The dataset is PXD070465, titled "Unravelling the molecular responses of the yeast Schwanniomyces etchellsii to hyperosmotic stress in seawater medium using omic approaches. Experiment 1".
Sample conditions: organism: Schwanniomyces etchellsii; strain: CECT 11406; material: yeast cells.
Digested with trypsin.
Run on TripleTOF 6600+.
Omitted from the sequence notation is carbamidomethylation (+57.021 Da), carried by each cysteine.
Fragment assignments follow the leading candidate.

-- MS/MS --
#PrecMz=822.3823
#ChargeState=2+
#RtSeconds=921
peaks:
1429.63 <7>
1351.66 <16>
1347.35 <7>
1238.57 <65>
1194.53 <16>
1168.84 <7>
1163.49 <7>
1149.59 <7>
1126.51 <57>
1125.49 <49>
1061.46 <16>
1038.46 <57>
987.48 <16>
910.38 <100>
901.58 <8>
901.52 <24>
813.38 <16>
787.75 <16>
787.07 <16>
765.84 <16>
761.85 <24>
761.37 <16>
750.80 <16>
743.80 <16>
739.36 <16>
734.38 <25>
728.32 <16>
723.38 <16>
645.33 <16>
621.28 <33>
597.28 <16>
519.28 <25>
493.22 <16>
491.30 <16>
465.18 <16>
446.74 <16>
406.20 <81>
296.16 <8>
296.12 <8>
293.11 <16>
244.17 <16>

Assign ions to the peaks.
293.11 [b2], 406.20 [b3], 519.28 [b4], 597.28 [y5], 645.33 [b6-H2O], 734.38 [b7], 813.38 [parent-H2O++], 910.38 [y8], 1038.46 [y10], 1125.49 [y11], 1194.53 [b11], 1238.57 [y12], 1351.66 [y13]

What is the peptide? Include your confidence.
YEIISGAPSEM[Oxidation]STSR
Confidence in the match: near certain, 99%

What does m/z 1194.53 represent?
For m/z 1194.53, the assignment is b11: the first 11 residues (YEIISGAPSEM), charge 1+.

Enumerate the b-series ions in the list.
b2, b3, b4, b7 and b11.